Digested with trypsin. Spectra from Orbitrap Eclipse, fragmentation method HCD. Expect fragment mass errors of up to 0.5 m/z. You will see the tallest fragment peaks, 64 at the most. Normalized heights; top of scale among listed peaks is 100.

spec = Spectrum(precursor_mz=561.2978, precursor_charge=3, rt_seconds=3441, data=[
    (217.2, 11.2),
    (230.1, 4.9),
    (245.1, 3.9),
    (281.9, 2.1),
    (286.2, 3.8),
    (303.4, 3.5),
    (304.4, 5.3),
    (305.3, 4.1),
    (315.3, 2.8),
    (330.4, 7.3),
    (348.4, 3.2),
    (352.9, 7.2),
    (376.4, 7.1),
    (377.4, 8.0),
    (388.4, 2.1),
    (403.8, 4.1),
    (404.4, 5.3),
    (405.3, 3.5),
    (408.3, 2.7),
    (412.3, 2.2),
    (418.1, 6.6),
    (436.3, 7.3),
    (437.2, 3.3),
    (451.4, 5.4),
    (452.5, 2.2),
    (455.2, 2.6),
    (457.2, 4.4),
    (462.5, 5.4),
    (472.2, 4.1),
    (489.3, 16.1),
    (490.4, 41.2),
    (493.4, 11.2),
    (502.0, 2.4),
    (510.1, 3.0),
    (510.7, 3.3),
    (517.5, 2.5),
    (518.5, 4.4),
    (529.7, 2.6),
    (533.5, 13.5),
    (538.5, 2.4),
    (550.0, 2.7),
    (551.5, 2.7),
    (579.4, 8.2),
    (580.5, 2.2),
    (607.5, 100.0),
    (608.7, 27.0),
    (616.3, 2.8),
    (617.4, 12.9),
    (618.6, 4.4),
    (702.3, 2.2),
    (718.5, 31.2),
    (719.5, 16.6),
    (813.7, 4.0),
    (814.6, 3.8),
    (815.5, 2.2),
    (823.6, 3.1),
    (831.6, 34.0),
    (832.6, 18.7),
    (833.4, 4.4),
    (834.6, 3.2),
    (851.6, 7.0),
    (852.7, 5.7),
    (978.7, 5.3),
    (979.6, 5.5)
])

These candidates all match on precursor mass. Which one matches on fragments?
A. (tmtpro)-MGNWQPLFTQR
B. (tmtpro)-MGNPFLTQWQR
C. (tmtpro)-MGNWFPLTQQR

B ((tmtpro)-MGNPFLTQWQR).

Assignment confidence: firm, 99%
Peaks accounted for:
* 303.4 = y2
* 489.3 = y3
* 493.4 = b2
* 533.5 = b7++
* 538.5 = y8++
* 579.4 = a3
* 607.5 = b3
* 608.7 = b3 isotope
* 617.4 = y4
* 618.6 = y4 isotope
* 718.5 = y5
* 719.5 = y5 isotope
* 831.6 = y6
* 832.6 = y6 isotope
* 851.6 = b5
* 978.7 = y7